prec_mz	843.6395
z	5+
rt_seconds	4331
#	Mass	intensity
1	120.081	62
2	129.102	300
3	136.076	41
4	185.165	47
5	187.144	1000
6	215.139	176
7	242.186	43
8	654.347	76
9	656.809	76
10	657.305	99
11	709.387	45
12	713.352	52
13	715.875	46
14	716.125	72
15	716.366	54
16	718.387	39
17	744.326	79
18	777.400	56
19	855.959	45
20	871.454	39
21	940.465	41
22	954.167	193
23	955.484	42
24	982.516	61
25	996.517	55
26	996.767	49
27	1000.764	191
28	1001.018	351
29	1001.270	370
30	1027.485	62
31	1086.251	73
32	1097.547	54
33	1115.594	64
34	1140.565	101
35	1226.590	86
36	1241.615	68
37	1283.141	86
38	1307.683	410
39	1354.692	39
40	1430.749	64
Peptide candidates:
1) TIGYEGIHSPSVLPSGGEESRSPSLQLKPLDSSVLQFSSK: about even, 60%
Precursor neutral mass: 4213.161 Da
Marked peaks: 120.081 immonium F, 129.102 y1-H2O, 136.076 immonium Y, 187.144 a2, 215.139 b2, 242.186 internal LK, 654.347 y12++, 709.387 y6, 716.366 b7-H2O, 718.387 y13++, 940.465 b9-H2O, 954.167 y27+++, 982.516 y9, 1086.251 y31+++, 1097.547 y10, 1241.615 b12, 1307.683 y12, 1354.692 b13, 1430.749 y27++

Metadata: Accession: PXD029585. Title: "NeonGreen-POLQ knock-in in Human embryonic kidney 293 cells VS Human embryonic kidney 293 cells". The sample was obtained from Homo sapiens. Recorded for this sample: strain: HEK-293T; material: nuclear extract; extract: mNeonGreen-Trap immunoprecipitation. Peptides were generated by digestion with trypsin. The instrument in this experiment was Orbitrap Exploris 480; ions were fragmented by HCD.